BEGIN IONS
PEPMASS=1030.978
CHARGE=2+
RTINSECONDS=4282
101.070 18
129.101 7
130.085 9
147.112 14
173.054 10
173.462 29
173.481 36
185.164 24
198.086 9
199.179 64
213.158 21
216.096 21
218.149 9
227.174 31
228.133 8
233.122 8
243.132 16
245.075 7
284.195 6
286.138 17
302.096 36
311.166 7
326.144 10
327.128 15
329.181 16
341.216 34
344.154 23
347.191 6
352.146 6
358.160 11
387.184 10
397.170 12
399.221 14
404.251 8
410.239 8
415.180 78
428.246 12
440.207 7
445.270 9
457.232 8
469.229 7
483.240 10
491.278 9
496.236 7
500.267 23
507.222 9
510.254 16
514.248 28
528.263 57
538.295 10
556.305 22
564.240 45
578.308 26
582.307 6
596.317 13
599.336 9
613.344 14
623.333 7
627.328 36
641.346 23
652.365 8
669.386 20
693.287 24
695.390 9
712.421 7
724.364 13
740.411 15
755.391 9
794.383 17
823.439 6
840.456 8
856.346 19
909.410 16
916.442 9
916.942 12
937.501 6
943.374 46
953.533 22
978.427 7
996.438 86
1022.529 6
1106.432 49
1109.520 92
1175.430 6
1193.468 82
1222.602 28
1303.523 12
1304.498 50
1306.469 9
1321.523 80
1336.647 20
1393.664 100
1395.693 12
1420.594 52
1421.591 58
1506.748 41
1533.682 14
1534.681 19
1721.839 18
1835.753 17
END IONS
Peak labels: Q immonium = 101.070, y1-H2O = 129.101, y1-NH3 = 130.085, y1 = 147.112, a2 = 199.179, y2 = 218.149, b2 = 227.174, b3 = 284.195, int. IGD = 286.138, int. GDE = 302.096, y3-H2O = 329.181, int. LVQ = 341.216, y3 = 347.191, int. DEL = 358.160, b4 = 399.221, int. IGDE = 415.180, int. LVQS = 428.246, a5 = 500.267, y4 = 507.222, b5-H2O = 510.254, b5 = 528.263, y5 = 564.240, b6-H2O = 623.333, b6 = 641.346, y6 = 693.287, a7 = 712.421, b7 = 740.411, y7 = 856.346, b9-H2O = 937.501, y8 = 943.374, y9 = 1106.432, y10 = 1193.468, y11-H2O = 1303.523, y11-NH3 = 1304.498, y11 = 1321.523, y12 = 1420.594, y12 iso1 = 1421.591, y13 = 1533.682, y13 iso1 = 1534.681
Sequence: IIGDELVQSYSYEGC(cam)EAK, very strong
Formula: C89H137N21O33S | Calculated monoisotopic mass: 2059.9408 Da | Cleavages seen: 16 of 17

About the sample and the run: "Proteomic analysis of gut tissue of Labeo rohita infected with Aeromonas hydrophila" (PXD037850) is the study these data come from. Material from Labeo rohita was analysed. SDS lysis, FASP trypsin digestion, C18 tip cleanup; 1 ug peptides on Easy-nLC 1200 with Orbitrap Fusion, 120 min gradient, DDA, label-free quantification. Conditions of this sample: material: intestine tissue; treatment: vehicle (PBS injection); time: 48 hours post infection. Enzyme used for proteolysis: trypsin. MS/MS on Orbitrap Fusion, fragmentation by HCD.